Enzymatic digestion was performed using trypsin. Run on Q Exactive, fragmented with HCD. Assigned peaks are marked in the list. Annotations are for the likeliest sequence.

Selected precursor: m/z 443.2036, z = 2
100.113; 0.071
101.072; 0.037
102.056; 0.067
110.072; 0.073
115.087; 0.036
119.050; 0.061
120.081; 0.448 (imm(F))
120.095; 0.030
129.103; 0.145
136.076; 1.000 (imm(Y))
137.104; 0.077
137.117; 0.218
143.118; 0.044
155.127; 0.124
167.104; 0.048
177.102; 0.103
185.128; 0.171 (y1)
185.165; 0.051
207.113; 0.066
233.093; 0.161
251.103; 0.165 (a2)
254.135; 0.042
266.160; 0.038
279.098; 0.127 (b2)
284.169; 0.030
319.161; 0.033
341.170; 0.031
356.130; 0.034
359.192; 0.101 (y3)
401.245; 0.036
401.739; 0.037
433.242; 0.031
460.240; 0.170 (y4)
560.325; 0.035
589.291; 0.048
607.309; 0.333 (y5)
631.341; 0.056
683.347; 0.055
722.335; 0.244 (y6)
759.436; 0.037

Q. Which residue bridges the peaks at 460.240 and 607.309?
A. The separation is 147.069, consistent with phenylalanine (F) at residue mass 147.068.

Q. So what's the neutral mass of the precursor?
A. 884.393 Da; that is (m/z − 1.00728) times 2.

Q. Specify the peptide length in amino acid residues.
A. It has 7 residues.

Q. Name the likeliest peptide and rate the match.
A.
#1 YDFTSSR(+10): almost certain

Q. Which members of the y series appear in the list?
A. y1, y3, y4, y5 and y6.

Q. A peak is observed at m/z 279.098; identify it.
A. The signal at m/z 279.098 is annotated b2: the first 2 residues (YD), charge 1+.

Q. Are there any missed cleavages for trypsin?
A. No missed cleavages.

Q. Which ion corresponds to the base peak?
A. Identity of m/z 136.076: imm(Y) - the immonium ion of tyrosine.